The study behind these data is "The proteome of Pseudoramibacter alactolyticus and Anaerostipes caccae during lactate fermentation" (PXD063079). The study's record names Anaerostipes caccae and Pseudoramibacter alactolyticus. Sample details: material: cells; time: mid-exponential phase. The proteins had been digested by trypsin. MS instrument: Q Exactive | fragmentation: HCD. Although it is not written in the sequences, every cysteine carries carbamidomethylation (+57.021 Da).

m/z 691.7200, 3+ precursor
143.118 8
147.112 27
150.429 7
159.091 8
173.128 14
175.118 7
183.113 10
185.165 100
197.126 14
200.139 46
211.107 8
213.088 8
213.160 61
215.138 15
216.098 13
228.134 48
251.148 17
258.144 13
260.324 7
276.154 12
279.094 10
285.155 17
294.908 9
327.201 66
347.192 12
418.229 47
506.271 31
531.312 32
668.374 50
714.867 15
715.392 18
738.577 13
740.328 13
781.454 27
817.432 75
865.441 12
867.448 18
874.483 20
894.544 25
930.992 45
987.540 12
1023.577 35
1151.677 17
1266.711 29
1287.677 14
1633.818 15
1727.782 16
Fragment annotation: y1 at 147.112, y2 at 276.154, y3 at 347.192, y4 at 418.229, y5 at 531.312, y6 at 668.374, y7 at 781.454, y8 at 894.544, y9 at 1023.577, y10 at 1151.677, y11 at 1266.711, y12^2+ at 715.392, y14^2+ at 817.432, y16^2+ at 930.992, y17^2+ at 987.540, b2 at 213.160, b3 at 327.201, y2-18 at 258.144, a2 at 185.165, int. LN-28 at 200.139, int. LN at 228.134, int. IH at 251.148, int. NIG at 285.155
Proposed peptides: {"VLNIGFYDKEIIHLAAEK": 0.99}
Chemical formula: C97H153N23O27
Precursor mass error: +3.6 ppm
Cleavages seen: 16 of 17
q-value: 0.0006
From protein: Cytidylate kinase (HMP0721_0230, E6MDZ7)
Residues: 31-48
Observed mass: 2072.138 Da
Order not shown by the fragments: G5-F6